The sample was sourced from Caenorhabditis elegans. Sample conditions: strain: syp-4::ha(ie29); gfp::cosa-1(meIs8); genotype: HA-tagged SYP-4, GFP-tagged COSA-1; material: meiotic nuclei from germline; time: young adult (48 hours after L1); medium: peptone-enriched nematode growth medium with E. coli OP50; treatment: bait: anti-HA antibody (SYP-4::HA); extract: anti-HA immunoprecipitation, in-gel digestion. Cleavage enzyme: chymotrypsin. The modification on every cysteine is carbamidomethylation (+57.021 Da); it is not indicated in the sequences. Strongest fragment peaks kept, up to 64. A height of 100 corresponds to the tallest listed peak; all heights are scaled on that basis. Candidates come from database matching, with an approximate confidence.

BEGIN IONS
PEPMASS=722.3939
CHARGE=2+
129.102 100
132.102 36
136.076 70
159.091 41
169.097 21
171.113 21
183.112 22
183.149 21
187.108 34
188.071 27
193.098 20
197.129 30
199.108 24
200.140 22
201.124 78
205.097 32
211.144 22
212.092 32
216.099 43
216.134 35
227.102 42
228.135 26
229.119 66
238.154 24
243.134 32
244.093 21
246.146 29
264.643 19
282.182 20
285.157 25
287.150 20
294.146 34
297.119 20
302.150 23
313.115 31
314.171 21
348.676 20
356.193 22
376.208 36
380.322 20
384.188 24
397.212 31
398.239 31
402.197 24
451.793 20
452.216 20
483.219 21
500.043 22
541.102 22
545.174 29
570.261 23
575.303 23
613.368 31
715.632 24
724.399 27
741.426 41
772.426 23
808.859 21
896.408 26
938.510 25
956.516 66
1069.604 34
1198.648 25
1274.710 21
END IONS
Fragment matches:
132.102 y1
246.146 y2
216.134 b2
613.368 b6
741.426 b7
956.516 b9
1069.604 b10
1198.648 b11
228.135 y2-18
229.119 y2-17
199.108 b2-17
724.399 b7-17
938.510 b9-18
285.157 internal VAN
356.193 internal NIQ
398.239 internal VANI
Likeliest peptide: SKVANIQSQLENL
Posterior probability: 99%
Competing matches: -
Mods: none; Theoretical neutral mass: 1442.7729 Da; Precursor mass error: +0.2 ppm; Matched intensity: 28%; Bonds covered: 7 of 12; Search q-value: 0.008; Species: Caenorhabditis elegans; Precursor neutral mass: 1442.773 Da